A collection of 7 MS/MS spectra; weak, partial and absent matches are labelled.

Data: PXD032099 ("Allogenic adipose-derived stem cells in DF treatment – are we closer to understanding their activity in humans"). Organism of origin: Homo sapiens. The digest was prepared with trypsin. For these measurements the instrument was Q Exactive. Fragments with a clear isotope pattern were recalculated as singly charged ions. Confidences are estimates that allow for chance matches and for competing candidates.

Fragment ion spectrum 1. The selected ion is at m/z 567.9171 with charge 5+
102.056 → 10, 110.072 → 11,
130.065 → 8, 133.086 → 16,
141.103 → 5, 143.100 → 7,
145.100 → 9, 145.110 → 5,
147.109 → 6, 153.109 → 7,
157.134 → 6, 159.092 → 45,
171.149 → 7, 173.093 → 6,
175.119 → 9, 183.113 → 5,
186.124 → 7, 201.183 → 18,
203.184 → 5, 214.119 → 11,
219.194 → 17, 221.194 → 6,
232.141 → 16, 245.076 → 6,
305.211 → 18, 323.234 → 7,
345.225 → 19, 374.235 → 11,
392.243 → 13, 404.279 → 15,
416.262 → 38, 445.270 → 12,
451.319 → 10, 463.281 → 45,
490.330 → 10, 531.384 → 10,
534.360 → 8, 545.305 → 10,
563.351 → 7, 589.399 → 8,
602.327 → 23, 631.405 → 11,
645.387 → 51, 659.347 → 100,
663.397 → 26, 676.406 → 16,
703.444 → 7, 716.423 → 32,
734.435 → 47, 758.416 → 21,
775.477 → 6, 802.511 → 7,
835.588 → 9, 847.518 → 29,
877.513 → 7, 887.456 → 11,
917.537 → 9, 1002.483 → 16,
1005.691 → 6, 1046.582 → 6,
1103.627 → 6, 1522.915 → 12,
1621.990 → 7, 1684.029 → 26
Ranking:
  (itraq8)-SASLK(itraq8)NVDAAVSPRGAAAQAGER as its M+1 isotope (tentative)
Peak assignments:
102.056: Imm-E
175.119: y1
305.211: whole tag
392.243: b1
445.270: b2-H2O
463.281: b2
645.387: b4-H2O
663.397: b4

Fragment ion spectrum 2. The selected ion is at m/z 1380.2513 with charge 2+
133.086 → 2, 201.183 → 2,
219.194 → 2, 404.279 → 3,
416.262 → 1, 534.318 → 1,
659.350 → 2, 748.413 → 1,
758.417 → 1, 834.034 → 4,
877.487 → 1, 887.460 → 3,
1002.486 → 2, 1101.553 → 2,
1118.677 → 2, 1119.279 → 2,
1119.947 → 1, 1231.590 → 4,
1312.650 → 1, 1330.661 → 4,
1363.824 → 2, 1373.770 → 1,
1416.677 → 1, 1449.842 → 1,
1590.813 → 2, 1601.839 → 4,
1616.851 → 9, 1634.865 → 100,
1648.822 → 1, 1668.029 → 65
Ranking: unassigned

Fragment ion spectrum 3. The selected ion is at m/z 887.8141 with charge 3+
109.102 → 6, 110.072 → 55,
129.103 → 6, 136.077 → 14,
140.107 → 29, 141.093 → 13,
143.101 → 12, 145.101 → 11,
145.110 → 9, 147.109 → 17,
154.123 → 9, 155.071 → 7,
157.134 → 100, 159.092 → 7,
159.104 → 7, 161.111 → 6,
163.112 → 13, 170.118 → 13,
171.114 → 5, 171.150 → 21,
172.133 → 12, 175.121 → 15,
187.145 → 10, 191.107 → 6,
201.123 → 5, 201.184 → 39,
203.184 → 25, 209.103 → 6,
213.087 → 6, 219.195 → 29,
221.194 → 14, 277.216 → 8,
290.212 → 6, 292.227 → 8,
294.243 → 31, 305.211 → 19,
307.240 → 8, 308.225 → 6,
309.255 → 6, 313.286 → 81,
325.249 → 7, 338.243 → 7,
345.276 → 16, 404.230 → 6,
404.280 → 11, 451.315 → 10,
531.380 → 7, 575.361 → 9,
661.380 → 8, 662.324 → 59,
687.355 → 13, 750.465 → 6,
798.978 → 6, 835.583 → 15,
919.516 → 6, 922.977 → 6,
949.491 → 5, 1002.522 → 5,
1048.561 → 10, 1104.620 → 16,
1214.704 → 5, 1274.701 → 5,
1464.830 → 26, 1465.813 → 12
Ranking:
  (itraq8)-VDEVGGEALGRLLVVYPWTQR (tentative)
Peak assignments:
136.077: Imm-Y
159.092: Imm-W
175.121: y1
305.211: whole tag
404.230: y3
404.280: b1
687.355: y5
949.491: y7
1048.561: y8
1274.701: y10

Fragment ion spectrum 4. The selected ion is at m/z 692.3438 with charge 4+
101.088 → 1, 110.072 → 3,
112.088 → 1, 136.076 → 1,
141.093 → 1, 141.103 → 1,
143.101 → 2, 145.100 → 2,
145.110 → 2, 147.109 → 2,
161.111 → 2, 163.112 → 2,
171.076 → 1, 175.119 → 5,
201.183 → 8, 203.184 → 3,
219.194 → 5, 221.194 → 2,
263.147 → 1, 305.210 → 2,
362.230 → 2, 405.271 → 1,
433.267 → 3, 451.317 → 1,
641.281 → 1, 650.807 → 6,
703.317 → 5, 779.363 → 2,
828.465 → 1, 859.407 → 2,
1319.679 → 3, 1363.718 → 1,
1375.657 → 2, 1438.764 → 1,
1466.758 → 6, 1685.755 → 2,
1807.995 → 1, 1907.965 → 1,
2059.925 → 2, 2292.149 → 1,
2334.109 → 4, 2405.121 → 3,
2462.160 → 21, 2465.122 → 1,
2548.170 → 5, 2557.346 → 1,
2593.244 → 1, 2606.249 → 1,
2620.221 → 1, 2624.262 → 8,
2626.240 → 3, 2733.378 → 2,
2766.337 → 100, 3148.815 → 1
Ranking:
  (itraq8)-GAP(ox)GPAGPRGAAGEP(ox)GRDGVP(ox)GGP(ox)GMR (doubtful)
Peak assignments:
112.088: Imm-R-NH3
175.119: y1
305.210: whole tag
362.230: b1
405.271: a2
433.267: b2
650.807: y13^2+
703.317: y7
779.363: y16^2+
828.465: b7
859.407: y9
1438.764: a14
1466.758: b14
1685.755: y18
1907.965: b18
2334.109: y25
2405.121: y26

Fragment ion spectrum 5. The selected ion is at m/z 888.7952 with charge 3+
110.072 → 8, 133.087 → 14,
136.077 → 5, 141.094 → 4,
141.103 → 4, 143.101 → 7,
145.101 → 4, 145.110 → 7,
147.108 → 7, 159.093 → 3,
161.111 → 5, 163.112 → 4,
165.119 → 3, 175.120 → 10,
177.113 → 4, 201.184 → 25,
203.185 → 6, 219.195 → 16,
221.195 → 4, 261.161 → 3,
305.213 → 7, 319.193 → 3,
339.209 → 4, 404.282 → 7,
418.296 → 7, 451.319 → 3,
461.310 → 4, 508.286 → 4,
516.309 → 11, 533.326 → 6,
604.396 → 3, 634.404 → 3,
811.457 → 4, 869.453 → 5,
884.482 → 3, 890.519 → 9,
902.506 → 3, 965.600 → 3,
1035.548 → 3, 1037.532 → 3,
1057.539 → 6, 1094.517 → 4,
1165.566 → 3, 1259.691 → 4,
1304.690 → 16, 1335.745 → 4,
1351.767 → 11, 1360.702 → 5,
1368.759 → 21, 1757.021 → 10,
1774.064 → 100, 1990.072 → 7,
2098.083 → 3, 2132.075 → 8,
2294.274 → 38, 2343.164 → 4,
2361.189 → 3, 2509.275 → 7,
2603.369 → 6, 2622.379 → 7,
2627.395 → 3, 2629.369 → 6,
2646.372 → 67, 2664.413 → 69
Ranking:
  (itraq8)-IDSSEGVRPDGFAHIRDFVSR (leaning)
Peak assignments:
110.072: Imm-H
175.120: y1
305.213: whole tag
418.296: b1
508.286: y4
533.326: b2
1057.539: y19-H2O^2+
1304.690: y11
1360.702: b10
2132.075: y19

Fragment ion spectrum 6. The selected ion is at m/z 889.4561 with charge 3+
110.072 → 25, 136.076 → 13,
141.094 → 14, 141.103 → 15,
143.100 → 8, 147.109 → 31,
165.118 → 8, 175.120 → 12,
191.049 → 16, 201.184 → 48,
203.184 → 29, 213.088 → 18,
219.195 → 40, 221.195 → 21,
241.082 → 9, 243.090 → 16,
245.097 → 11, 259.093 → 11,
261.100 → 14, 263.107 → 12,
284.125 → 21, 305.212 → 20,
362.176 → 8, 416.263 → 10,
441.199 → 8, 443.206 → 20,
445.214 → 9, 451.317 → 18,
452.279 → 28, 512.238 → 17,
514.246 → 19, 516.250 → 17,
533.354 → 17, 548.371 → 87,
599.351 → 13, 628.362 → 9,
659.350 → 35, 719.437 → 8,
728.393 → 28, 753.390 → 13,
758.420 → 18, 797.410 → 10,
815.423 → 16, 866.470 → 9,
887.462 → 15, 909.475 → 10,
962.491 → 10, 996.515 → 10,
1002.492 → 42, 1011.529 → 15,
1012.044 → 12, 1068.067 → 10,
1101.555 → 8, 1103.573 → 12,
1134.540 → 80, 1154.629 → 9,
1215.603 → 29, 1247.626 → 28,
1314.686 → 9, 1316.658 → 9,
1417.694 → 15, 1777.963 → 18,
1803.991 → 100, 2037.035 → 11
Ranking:
  (itraq8)-LESAWADRVRYM(ox)VVVYSSGR as its M+2 isotope (tentative)
  (itraq8)-FFDLPTVMVSVESEEAEK(itraq8) as its M+1 isotope (doubtful)
Different peptides fit this precursor.
Peak assignments (top candidate):
136.076: Imm-Y
175.120: y1
305.212: whole tag
866.470: y8
887.462: y15^2+
1314.686: b9-H2O

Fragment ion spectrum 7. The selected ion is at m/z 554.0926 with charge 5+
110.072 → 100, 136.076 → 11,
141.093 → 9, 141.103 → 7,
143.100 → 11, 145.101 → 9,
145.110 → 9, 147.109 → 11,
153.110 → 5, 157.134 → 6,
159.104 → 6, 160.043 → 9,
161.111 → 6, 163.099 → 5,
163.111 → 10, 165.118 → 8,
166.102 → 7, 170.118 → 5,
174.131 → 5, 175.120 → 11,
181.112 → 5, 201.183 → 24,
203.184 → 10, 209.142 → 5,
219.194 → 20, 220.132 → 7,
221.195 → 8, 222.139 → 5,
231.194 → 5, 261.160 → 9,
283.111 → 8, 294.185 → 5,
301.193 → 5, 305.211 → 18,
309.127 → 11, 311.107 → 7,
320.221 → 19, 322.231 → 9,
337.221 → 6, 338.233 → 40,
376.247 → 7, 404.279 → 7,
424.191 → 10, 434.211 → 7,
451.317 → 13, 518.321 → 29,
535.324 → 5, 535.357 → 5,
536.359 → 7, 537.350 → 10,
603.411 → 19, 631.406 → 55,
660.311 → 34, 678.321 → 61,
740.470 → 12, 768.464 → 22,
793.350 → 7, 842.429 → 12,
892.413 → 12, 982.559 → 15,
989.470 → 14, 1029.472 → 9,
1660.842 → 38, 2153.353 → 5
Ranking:
  (itraq8)-AHVDDM(ox)PNALSALSDLHAHK(itraq8) (doubtful)
Peak assignments:
110.072: Imm-H
305.211: whole tag
376.247: b1
451.317: y1
842.429: b5
989.470: b6